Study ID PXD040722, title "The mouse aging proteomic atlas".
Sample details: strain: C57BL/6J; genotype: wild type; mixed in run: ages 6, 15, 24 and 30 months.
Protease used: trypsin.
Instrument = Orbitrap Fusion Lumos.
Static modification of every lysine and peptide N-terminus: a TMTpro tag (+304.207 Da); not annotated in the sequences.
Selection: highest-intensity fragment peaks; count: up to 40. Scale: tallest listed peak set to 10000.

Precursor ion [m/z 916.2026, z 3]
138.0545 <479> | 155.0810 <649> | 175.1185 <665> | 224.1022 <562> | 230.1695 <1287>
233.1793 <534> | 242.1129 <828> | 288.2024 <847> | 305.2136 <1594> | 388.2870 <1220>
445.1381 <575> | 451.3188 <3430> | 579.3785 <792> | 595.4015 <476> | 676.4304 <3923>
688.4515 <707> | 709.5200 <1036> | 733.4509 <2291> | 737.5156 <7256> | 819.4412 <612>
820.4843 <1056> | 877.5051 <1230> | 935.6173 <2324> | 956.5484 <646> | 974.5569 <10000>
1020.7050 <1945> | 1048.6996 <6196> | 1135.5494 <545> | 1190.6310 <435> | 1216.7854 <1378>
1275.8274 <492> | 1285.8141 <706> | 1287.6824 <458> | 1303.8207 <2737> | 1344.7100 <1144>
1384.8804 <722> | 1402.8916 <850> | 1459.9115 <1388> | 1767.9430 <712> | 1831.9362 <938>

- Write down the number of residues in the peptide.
  The peptide has 19 residues.

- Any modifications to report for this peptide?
  Modifications to report: none.

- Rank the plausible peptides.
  {"KPTLPASVGPSEPGSGPQK": "99%"}

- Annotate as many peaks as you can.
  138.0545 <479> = ? | 155.0810 <649> = internal-GP | 175.1185 <665> = ? | 224.1022 <562> = internal-GPS-H2O | 230.1695 <1287> = ?
233.1793 <534> = ? | 242.1129 <828> = internal-GPS | 288.2024 <847> = ? | 305.2136 <1594> = tag ion | 388.2870 <1220> = ?
445.1381 <575> = ? | 451.3188 <3430> = y1 | 579.3785 <792> = y2 | 595.4015 <476> = ? | 676.4304 <3923> = y3
688.4515 <707> = ? | 709.5200 <1036> = a1 | 733.4509 <2291> = y4 | 737.5156 <7256> = b1 | 819.4412 <612> = ?
820.4843 <1056> = y5 | 877.5051 <1230> = y6 | 935.6173 <2324> = b3 | 956.5484 <646> = y7-H2O | 974.5569 <10000> = y7
1020.7050 <1945> = a4 | 1048.6996 <6196> = b4 | 1135.5494 <545> = ? | 1190.6310 <435> = y9 | 1216.7854 <1378> = b6
1275.8274 <492> = a7 | 1285.8141 <706> = b7-H2O | 1287.6824 <458> = y10 | 1303.8207 <2737> = b7 | 1344.7100 <1144> = y11
1384.8804 <722> = b8-H2O | 1402.8916 <850> = b8 | 1459.9115 <1388> = b9 | 1767.9430 <712> = ? | 1831.9362 <938> = ?

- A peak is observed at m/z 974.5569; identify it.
  m/z 974.5569: y7, the last 7 residues (PGSGPQK), charge 1+.

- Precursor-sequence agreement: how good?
  The mass error is +0.5 ppm, as the calculated m/z is 916.2022.